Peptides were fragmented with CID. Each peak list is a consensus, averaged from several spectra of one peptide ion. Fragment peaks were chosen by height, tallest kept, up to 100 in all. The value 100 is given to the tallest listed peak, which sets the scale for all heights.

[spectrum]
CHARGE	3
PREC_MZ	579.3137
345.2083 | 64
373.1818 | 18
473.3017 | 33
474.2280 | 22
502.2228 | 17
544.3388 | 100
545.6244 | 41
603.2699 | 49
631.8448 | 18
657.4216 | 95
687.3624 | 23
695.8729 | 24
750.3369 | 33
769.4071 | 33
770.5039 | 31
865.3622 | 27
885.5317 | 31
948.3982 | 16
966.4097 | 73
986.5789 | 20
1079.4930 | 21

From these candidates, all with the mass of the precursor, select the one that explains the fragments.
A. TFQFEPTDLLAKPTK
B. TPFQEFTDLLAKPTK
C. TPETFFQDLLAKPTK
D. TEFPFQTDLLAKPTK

Answer: B

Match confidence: very likely, 95%
Assignments:
345.2083	y(3)
473.3017	y(4)
544.3388	y(5)
657.4216	y(6)
770.5039	y(7)
885.5317	y(8)
986.5789	y(9)
631.8448	y(11)^2
695.8729	y(12)^2
769.4071	y(13)^2
545.6244	y(14)^3
474.2280	b(4)
603.2699	b(5)
750.3369	b(6)
966.4097	b(8)
1079.4930	b(9)
948.3982	b(8)-H2O
373.1818	internal-PFQ
502.2228	internal-PFQE